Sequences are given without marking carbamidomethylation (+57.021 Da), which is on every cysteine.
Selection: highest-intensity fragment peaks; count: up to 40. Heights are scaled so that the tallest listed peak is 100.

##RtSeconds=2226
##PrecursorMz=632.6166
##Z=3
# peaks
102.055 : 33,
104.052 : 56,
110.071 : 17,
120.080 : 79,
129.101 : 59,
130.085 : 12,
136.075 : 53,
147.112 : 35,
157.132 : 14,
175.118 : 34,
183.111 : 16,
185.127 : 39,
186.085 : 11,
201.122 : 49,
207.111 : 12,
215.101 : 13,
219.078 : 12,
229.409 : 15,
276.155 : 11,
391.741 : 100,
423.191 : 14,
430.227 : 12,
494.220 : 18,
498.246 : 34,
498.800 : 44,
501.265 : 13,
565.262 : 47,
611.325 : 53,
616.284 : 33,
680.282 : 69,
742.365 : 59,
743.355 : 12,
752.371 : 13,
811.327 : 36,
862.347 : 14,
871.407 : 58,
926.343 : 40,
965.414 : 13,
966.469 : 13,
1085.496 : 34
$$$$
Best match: GGVHFLMEVDMDAAM[Oxidation]EK (99%)
Calculated mass: 1894.8263 Da
Bonds covered: 12 of 16
Protein's organism: Vibrio cholerae
Neutral mass: 1894.828 Da
Fragment annotation:
102.055	Imm-E
104.052	Imm-M
110.071	Imm-H
120.080	Imm-F
129.101	y1-H2O
130.085	y1-NH3
147.112	y1
215.101	int(VD)
219.078	int(AM[Oxidation])
276.155	y2
423.191	y3
430.227	y4-CH4SO
494.220	y4
498.246	b5
501.265	y5-CH4SO
565.262	y5
611.325	b6
680.282	y6
742.365	b7
811.327	y7
871.407	b8
926.343	y8
1085.496	b10

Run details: Biological source: Vibrio cholerae O1 biovar El Tor str. N16961. Anti-FLAG co-immunoprecipitation from mid-log LB cultures; SP3 cleanup, reduction, alkylation, trypsin digestion; nanoLC on Acclaim PepMap C18 (50 cm) coupled to Q Exactive Plus; Proteome Discoverer SequestHT search. Conditions of this sample: material: cell lysate immunoprecipitate; genotype: wild type with SPA-tagged vcdP over-expression plasmid; treatment: anti-FLAG pull-down; medium: LB; time: mid-log phase. The proteins underwent trypsin digestion. The instrument in this experiment was Q Exactive Plus; ions were fragmented by HCD.